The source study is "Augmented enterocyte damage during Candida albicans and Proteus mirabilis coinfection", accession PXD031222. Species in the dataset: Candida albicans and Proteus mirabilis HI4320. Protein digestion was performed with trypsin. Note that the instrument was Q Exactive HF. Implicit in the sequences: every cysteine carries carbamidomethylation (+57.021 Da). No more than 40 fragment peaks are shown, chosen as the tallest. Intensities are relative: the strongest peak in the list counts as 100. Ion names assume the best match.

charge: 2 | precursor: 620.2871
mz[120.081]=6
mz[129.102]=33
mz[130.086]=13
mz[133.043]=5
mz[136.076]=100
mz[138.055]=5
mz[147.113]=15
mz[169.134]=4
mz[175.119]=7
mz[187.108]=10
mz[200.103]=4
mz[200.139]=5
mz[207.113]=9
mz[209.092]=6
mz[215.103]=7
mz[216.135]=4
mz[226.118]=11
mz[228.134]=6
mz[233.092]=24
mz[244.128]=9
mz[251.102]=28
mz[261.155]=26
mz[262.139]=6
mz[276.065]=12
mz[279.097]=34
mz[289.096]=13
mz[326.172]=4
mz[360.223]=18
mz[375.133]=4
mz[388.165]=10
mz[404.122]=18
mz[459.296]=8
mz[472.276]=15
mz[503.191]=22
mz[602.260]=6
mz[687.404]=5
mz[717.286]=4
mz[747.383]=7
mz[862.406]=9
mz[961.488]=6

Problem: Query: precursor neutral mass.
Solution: First m/z − 1.00728, then × 2: 1238.560 Da.

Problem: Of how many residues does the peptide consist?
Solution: Peptide length = 10 residues.

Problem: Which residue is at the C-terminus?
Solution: Lysine, symbol K.

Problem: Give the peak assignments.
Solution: 147.113 y(1) +K, 261.155 y(2) +N, 360.223 y(3) +V, 459.296 y(4) +V, 747.383 y(6) +CQ, 862.406 y(7) +D, 279.097 b(2) +YD, 129.102 y(1)-H2O, 130.086 y(1)-NH3, 244.128 y(2)-NH3, 251.102 a(2), 187.108 int(DV-CO), 200.139 int(QV-CO), 215.103 int(DV), 228.134 int(QV), 276.065 int(DC), 289.096 int(CQ), 375.133 int(VDC), 388.165 int(CQV), 404.122 int(DCQ), 503.191 int(VDCQ), 133.043 C(cam) immonium, 136.076 Y immonium

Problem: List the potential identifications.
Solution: YDVDCQVVNK - firm

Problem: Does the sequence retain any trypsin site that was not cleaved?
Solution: None present.

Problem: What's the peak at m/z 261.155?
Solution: The signal at m/z 261.155 is annotated y(2): the last 2 residues (NK), charge 1+.

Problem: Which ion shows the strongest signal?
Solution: It is Y immonium at m/z 136.076: the immonium ion of tyrosine.

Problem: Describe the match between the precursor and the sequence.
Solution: With a calculated m/z of 620.2873, the error comes to -0.4 ppm.